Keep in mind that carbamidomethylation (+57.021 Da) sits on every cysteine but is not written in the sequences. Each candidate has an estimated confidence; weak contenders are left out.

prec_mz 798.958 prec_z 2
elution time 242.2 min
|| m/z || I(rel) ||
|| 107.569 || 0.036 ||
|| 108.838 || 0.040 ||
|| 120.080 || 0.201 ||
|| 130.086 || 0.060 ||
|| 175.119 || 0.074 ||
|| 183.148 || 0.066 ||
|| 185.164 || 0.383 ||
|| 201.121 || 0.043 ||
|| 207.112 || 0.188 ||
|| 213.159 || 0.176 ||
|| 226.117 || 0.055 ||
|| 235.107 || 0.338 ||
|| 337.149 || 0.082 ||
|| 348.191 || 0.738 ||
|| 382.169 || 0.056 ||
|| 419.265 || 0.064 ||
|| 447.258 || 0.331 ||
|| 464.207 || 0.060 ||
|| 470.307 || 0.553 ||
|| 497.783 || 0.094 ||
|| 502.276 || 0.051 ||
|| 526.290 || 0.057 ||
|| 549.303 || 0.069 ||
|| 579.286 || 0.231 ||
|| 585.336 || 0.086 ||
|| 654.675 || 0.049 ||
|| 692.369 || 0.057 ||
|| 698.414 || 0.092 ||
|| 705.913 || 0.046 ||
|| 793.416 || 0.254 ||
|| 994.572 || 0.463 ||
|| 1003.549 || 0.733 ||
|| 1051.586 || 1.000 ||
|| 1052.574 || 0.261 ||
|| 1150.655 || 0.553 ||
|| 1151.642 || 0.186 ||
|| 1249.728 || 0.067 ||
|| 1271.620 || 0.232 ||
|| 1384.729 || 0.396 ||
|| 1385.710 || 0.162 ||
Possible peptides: {"SFLVVGPQALDPVVR": "99%"}
Calculated monoisotopic mass: 1595.9035 Da; Protein's organism: Homo sapiens; Precursor neutral mass: 1595.901 Da; Order not shown by the fragments: S1-F2, P7-A9, P12-V14
Ion assignments: 120.08 -> Imm-F, 175.12 -> y1, 185.16 -> internal LV-CO, 207.11 -> a2, 213.16 -> internal LV, 226.12 -> internal PQ, 235.11 -> b2, 348.19 -> b3, 419.27 -> a4, 447.26 -> b4, 470.31 -> y4, 497.78 -> y9++, 526.29 -> y10++, 585.34 -> y5, 698.41 -> y6, 994.57 -> y9, 1051.59 -> y10, 1150.66 -> y11, 1249.73 -> y12

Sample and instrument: Sample source (organism): Homo sapiens. Sample conditions: fraction: 05. Fragmentation type: HCD.